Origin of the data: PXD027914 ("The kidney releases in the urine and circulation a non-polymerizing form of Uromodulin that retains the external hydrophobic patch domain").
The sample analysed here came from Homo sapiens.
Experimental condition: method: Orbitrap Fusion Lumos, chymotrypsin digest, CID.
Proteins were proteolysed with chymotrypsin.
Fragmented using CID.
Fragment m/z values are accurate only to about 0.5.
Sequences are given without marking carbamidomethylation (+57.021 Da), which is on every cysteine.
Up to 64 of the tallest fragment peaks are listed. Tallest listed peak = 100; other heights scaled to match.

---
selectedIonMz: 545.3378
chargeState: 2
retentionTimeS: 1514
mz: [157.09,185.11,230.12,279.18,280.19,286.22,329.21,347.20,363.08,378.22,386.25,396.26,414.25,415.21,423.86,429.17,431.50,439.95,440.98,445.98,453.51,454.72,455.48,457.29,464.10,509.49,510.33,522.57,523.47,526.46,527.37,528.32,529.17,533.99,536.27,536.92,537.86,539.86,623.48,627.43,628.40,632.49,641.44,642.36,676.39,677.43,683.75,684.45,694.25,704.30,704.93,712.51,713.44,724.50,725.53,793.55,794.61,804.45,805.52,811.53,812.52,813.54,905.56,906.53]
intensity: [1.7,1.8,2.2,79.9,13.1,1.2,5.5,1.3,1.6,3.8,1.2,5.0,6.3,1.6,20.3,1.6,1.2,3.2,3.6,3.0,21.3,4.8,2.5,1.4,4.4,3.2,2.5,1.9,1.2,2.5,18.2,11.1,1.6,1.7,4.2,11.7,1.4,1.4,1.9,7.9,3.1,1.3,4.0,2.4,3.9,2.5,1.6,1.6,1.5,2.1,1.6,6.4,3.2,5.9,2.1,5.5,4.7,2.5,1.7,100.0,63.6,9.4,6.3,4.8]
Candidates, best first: {"AITKKVAVPY": "99%"}
Elemental formula: C52H88N12O13
Monoisotopic mass: 1088.6594 Da
Precursor error: +1.5 ppm
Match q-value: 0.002
Protein's organism: Homo sapiens
Residues whose order the peaks leave open: A1-I2, K5-V6, P9-Y10
Assignments: 279.18 y2 | 378.22 y3 | 676.39 y6 | 804.45 y7 | 905.56 y8 | 453.51 y8^2 | 414.25 b4 | 641.44 b6 | 712.51 b7 | 811.53 b8 | 396.26 b4-H2O | 793.55 b8-H2O | 415.21 b4 M+1 | 713.44 b7 M+1 | 805.52 y7 M+1 | 812.52 b8 M+1